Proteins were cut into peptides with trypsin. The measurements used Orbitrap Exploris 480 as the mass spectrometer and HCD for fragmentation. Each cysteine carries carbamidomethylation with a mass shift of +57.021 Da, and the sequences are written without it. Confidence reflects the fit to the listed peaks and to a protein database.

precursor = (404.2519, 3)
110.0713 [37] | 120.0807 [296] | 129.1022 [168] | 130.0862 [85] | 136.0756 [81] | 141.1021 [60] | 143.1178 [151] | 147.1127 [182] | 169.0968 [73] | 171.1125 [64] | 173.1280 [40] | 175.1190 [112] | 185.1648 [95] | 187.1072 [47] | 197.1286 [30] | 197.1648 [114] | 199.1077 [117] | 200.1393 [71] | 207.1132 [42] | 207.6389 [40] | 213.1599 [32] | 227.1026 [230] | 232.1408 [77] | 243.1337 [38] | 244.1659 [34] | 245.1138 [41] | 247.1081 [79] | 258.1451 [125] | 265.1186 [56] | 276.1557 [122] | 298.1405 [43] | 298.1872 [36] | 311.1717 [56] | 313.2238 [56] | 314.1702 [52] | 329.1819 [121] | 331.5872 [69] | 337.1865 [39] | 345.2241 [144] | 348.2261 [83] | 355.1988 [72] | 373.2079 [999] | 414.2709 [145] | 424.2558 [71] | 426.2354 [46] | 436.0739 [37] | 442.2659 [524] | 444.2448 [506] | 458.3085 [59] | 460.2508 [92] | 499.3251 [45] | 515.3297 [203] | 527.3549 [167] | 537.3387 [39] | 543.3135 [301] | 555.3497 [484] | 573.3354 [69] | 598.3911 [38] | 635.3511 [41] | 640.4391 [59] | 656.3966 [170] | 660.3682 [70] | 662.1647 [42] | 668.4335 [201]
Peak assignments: 373.2079 [y3] | 442.2659 [b4] | 444.2448 [y4] | 555.3497 [b5] | 543.3135 [y5] | 227.1026 [internal PE] | 668.4335 [b6] | 147.1127 [y1] | 656.3966 [y6] | 129.1022 [y1-H2O] | 527.3549 [a5] | 143.1178 [internal VA-CO] | 414.2709 [a4] | 258.1451 [y2-H2O] | 276.1557 [y2] | 329.1819 [b3] | 199.1077 [internal PE-CO] | 185.1648 [internal LV-CO] | 130.0862 [y1-NH3] | 169.0968 [internal AP] | 355.1988 [y3-H2O] | 424.2558 [b4-H2O] | 200.1393 [b2] | 171.1125 [internal VA] | 141.1021 [internal AP-CO] | 640.4391 [a6] | 311.1717 [b3-H2O] | 314.1702 [internal AEI] | 187.1072 [y3^2] | 426.2354 [y4-H2O] | 298.1405 [internal APE] | 537.3387 [b5-H2O] | 243.1337 [internal EI] | 213.1599 [internal LV]
Likeliest peptide: KAEIILVAPEK (confidence 0.99)
Precursor error: +0.5 ppm; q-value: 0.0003; Measured neutral mass: 1209.734 Da; Order taken from the database: K1-A2